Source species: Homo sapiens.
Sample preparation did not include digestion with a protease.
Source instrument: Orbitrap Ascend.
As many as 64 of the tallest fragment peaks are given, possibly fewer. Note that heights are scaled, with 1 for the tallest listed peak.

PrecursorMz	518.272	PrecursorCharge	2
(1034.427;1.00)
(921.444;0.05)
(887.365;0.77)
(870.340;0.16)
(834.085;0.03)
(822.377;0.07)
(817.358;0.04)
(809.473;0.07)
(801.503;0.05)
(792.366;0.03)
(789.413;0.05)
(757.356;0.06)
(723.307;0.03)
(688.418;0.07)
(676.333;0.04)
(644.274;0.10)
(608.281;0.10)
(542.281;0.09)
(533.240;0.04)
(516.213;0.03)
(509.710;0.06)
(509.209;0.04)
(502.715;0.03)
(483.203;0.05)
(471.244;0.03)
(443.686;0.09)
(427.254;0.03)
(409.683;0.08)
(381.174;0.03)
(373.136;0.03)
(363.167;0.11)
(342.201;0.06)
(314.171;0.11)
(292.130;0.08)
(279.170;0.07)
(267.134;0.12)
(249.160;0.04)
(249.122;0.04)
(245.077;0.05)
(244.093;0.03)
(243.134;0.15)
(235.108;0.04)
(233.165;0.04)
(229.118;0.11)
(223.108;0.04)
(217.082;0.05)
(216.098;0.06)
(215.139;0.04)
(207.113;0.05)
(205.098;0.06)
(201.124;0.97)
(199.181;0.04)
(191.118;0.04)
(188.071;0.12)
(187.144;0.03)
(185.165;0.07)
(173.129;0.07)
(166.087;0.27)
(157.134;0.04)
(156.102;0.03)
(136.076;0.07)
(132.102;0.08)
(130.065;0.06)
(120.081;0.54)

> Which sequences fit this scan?
DIIEAINTF (0.99)

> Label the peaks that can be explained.
- 120.081: Imm-F
- 166.087: y1
- 201.124: a2
- 229.118: b2
- 249.122: y2-H2O
- 267.134: y2
- 314.171: int(IEA)
- 342.201: b3
- 363.167: y3-H2O
- 381.174: y3
- 427.254: int(IIEA)
- 471.244: b4
- 542.281: b5
- 676.333: y6-H2O
- 789.413: y7-H2O

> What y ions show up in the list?
y1, y2 and y3.

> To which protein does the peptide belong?
Collagen alpha-1(XII) chain (COL12A1, Q99715), residues 502 to 510.